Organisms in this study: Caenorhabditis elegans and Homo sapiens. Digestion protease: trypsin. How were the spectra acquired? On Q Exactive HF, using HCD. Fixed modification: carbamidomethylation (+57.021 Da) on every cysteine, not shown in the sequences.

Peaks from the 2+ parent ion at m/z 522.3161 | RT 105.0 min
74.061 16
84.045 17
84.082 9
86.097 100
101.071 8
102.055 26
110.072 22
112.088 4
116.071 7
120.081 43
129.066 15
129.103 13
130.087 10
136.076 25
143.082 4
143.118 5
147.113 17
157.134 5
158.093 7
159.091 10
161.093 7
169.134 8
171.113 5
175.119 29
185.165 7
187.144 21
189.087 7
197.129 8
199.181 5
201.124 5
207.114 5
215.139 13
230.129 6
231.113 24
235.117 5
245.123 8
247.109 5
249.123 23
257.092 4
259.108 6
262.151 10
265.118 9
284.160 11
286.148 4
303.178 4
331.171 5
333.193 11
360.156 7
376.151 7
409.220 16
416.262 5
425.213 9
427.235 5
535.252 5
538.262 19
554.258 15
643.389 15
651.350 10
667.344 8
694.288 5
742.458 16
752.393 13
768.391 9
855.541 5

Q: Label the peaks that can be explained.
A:
  86.097 L/I immonium
  175.119 y1
  84.045 Q-17 immonium
  742.458 y6
  74.061 T immonium
  643.389 y5
  284.160 b3-18
  101.071 Q immonium
  189.087 b2
  158.093 y1-17
  161.093 a2
  855.541 y7
  416.262 y3
  112.088 R-17 immonium
  303.178 y2
  286.148 y2-17

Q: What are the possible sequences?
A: STIVNLLQR, firm

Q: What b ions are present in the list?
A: b2.